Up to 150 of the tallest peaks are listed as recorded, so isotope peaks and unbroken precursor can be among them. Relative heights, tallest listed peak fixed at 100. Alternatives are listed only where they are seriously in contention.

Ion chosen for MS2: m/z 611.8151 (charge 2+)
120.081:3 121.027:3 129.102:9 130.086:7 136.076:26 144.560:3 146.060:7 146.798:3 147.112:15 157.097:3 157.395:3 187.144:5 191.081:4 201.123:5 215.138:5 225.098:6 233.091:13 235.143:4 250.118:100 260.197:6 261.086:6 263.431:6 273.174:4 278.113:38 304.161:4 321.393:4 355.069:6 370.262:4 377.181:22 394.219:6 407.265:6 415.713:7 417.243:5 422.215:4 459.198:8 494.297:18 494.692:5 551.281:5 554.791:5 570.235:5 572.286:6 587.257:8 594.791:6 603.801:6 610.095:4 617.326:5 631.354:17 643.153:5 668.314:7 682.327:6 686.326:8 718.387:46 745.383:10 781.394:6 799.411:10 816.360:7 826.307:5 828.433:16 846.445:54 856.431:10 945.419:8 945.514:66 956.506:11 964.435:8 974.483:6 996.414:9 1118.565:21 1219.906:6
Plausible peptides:
1) NYVQSHSFIK [0.99]
Modifications: none
Elemental formula: C56H83N15O16
Mass error: +1.2 ppm
Explained intensity: 63%
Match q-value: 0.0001
Source protein: NH(3)-dependent NAD(+) synthetase (nadE, P65506)
Species: Staphylococcus aureus
Measured neutral mass: 1221.616 Da
Peak assignments: y1 147.112; y2 260.197; y3 407.265; y4 494.297; y5 631.354; y6 718.387; y7 846.445; y8 945.514; y9++ 554.791; b2 278.113; b3 377.181; b7 816.360; y1-H2O 129.102; y1-NH3 130.086; y7-H2O 828.433; b2-NH3 261.086; b8-H2O 945.419; a2 250.118; internal-SH 225.098; internal-SHSF 459.198; imm F 120.081; imm Y 136.076

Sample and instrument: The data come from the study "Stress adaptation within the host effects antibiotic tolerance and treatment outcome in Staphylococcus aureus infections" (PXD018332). Organism(s): Staphylococcus aureus. Experimental condition: extract: insoluble protein fraction, trypsin digest. Digestion was done with trypsin. Spectrometer: Q Exactive.